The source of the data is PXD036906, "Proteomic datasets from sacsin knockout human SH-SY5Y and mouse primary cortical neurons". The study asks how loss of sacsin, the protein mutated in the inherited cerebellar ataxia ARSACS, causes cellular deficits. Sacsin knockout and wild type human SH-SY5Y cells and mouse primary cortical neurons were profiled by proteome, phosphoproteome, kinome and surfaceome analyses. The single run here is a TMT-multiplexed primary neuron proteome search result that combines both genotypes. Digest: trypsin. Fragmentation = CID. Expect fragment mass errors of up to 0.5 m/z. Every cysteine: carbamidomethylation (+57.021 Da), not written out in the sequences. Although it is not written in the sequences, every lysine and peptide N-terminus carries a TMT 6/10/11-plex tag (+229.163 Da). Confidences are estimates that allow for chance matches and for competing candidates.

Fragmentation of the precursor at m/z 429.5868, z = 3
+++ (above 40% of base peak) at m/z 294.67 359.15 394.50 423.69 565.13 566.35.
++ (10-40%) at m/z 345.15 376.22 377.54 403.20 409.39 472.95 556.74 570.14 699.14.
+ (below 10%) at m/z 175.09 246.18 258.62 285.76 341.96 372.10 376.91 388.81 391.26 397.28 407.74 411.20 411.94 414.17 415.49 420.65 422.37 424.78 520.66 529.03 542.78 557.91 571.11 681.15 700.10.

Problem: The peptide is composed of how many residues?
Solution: A total of 7 residues.

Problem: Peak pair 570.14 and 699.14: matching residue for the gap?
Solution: The spacing comes out at 129.00. That corresponds to glutamate (E), residue mass 129.04.

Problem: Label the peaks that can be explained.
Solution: 376.22: y(1) +K | 570.14: y(3) +PP | 699.14: y(4) +E | 294.67: b(3)^2+ +RSD | 359.15: b(4)^2+ +E | 681.15: y(4)-H2O | 285.76: y(3)^2+ or b(3)-H2O^2+ | 472.95: y(2) or b(2) | 423.69: p-H2O^3+ | 700.10: y(4) isotope

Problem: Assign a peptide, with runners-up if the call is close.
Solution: RSDEPPK
ID confidence: good, 95%
Also possible: none in contention

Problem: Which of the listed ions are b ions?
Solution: b3 and b4.

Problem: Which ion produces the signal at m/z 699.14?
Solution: Peak m/z 699.14 -> y(4): the last 4 residues (EPPK), charge 1+.

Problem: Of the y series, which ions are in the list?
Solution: y1, y3 and y4.